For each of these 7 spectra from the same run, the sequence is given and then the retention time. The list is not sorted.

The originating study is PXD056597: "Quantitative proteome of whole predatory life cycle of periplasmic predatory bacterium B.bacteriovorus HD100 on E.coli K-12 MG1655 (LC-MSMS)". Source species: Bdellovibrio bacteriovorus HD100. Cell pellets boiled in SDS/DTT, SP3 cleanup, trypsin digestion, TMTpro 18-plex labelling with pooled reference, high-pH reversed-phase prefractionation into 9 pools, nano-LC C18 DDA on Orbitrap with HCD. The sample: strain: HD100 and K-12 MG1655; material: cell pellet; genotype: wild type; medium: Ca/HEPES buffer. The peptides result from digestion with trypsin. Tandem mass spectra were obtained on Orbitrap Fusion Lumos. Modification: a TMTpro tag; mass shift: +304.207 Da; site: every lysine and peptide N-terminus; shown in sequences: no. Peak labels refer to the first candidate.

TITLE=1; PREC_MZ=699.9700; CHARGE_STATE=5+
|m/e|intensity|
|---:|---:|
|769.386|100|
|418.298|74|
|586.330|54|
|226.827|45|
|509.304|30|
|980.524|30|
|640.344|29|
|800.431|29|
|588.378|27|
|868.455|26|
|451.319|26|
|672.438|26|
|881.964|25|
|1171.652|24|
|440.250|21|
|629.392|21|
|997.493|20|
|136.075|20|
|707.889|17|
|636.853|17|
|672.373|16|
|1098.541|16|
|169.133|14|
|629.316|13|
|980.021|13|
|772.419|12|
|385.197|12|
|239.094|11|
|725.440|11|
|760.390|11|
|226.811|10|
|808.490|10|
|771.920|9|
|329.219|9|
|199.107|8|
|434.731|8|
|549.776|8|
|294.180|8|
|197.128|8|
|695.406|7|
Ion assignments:
451.319: y1 +K
588.378: y2 +H
725.440: y3 +H
1171.652: y7
586.330: y7^2+
636.853: y8^2+ +T
672.373: y9^2+ +A
707.889: y10^2+ +A
771.920: y12^2+ +GA
800.431: y13^2+ +G
881.964: y14^2+ +Y
980.021: y16^2+ +PV
509.304: b2 +GF
640.344: b3 +M
769.386: b4 +E
868.455: b5 +V
997.493: b6 +E
1098.541: b7 +T
169.133: int. PV-CO
197.128: int. PV
199.107: int. TP
440.250: int. PTLQ
136.075: immonium Y
772.419: y12^2+ isotope
980.524: y16^2+ isotope
Proposed sequence: GFMEVETPTLQPVYGGAAATPFTTHHK (prob. 99%)
Recorded at 79.8 min

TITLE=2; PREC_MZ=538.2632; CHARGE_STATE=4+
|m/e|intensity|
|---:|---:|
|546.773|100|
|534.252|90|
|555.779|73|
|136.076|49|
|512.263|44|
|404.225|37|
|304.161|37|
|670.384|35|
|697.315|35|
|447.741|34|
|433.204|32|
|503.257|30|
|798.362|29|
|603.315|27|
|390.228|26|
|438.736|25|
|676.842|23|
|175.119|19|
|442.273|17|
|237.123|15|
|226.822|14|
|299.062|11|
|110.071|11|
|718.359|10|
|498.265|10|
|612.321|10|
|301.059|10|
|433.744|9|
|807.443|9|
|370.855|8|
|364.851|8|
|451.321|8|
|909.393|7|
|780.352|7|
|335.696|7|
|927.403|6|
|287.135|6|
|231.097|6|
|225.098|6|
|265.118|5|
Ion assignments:
175.119: y1 +R
304.161: y2 +E
433.204: y3 +E
534.252: y4 +T
697.315: y5 +Y
798.362: y6 +T
927.403: y7 +E
442.273: b1 +H
670.384: b3 +LD
335.696: b3^2+
807.443: b4 +H
404.225: b4^2+
447.741: b5^2+ +S
512.263: b6^2+ +E
555.779: b7^2+ +S
370.855: b7^3+
612.321: b8^2+ +L
676.842: b9^2+ +E
287.135: y2-NH3
780.352: y6-H2O
909.393: y7-H2O
438.736: b5-H2O^2+
503.257: b6-H2O^2+
546.773: b7-H2O^2+
603.315: b8-H2O^2+
718.359: b10-H2O^2+
225.098: int. HS
231.097: int. ET
237.123: int. TY-CO
265.118: int. TY
110.071: immonium H
136.076: immonium Y
Proposed sequence: HLDHSESLETYTEER (prob. 99%)
Recorded at 43.7 min

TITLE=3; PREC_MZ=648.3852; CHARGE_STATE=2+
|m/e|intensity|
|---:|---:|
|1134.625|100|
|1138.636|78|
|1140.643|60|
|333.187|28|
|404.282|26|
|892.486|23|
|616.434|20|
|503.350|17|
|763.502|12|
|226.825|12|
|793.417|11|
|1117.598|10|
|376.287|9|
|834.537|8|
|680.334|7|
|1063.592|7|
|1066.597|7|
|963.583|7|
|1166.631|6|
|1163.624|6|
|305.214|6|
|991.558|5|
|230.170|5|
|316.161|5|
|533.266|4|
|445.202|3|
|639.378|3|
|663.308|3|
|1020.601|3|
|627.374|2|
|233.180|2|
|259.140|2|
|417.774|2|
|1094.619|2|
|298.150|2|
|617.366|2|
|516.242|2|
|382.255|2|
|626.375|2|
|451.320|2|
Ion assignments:
333.187: y3 +GTR
533.266: y5 +AE
680.334: y6 +F
793.417: y7 +I
892.486: y8 +V
404.282: b1 +V
503.350: b2 +V
616.434: b3 +I
763.502: b4 +F
834.537: b5 +A
963.583: b6 +E
1020.601: b7 +G
259.140: y2-NH3
316.161: y3-NH3
445.202: y4-NH3
516.242: y5-NH3
663.308: y6-NH3
376.287: a1
639.378: p-H2O^2+
305.214: whole tag
Proposed sequence: VVIFAEGTR (prob. 99%)
Recorded at 68.3 min

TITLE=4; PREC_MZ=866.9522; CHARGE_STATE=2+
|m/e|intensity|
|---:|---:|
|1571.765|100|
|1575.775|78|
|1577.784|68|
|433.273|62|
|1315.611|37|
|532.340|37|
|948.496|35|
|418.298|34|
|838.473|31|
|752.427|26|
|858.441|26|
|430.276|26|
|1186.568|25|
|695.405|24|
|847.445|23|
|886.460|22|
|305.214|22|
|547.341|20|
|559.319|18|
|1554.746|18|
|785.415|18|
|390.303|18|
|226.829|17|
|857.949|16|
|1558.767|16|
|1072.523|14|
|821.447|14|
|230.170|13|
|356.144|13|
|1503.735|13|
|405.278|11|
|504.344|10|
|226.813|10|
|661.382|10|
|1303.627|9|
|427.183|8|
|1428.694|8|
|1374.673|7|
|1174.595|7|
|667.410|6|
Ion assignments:
430.276: y4
559.319: y5 +E
785.415: y7 +PE
886.460: y8 +T
1072.523: y10 +GE
1186.568: y11 +N
1315.611: y12 +E
418.298: b1 +I
547.341: b2 +E
661.382: b3 +N
847.445: b5 +GE
948.496: b6 +T
1174.595: b8 +PE
1303.627: b9 +E
1374.673: b10 +A
390.303: a1
857.949: p-H2O^2+
858.441: p-NH3^2+
356.144: int. PEE
427.183: int. PEEA
305.214: whole tag
Proposed sequence: IENGETPEEALAR (prob. 99%)
Recorded at 55.9 min

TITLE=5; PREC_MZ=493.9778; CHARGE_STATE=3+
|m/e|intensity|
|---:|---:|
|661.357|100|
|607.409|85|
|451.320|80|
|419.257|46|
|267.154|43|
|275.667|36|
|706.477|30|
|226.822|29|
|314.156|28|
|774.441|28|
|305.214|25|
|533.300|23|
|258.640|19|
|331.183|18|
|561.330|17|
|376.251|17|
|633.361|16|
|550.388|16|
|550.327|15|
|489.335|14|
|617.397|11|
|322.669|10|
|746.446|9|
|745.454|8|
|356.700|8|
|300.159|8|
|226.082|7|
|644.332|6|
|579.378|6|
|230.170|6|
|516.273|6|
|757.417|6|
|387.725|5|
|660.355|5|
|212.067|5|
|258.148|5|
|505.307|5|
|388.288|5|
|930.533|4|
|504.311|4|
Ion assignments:
451.320: y1 +K
550.388: y2 +V
607.409: y3 +G
706.477: y4 +V
419.257: b1 +N
533.300: b2 +N
661.357: b3 +Q
774.441: b4 +L
930.533: b6 +VG
516.273: b2-NH3
644.332: b3-NH3
757.417: b4-NH3
505.307: a2
633.361: a3
746.446: a4
305.214: whole tag
Proposed sequence: NNQLVGVK (prob. 99%)
Recorded at 52.0 min

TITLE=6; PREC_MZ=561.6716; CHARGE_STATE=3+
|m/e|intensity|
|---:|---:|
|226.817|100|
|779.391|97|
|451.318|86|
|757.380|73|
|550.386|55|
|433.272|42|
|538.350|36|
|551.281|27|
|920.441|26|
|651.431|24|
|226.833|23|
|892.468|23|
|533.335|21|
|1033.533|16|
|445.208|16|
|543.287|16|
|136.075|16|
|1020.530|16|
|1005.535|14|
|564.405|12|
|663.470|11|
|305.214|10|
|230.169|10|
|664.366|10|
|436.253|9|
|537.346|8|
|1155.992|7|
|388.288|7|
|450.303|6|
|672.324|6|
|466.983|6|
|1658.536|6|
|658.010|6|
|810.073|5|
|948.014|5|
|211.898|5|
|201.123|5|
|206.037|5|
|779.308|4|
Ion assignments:
451.318: y1 +K
550.386: y2 +V
663.470: y3 +I
436.253: b1 +M
551.281: b2 +D
664.366: b3 +L
779.391: b4 +D
892.468: b5 +L
1020.530: b6 +Q
305.214: whole tag
Proposed sequence: MDLDLQIVK (prob. 99%)
Recorded at 82.9 min

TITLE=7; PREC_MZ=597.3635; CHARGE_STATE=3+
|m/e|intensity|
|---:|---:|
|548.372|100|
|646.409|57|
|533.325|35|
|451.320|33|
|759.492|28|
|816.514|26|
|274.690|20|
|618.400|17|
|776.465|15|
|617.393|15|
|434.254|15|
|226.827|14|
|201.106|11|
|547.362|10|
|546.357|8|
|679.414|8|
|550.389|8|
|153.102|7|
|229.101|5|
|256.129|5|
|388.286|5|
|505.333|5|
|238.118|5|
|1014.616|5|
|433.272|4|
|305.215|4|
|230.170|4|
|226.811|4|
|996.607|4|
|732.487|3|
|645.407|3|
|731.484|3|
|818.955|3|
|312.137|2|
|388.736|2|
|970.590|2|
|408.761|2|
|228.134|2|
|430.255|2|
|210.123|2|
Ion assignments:
451.320: y1 +K
548.372: y2 +P
274.690: y2^2+
679.414: y3 +M
776.465: y4 +P
388.736: y4^2+
434.254: b1 +E
533.325: b2 +V
646.409: b3 +I
759.492: b4 +I
816.514: b5 +G
1014.616: b7 +PT
430.255: y5-H2O^2+
996.607: b7-H2O
505.333: a2
201.106: int. PM-CO
229.101: int. PM
238.118: int. GPT-H2O
256.129: int. GPT
305.215: whole tag
Proposed sequence: EVIIGPTPMPK (prob. 99%)
Recorded at 71.6 min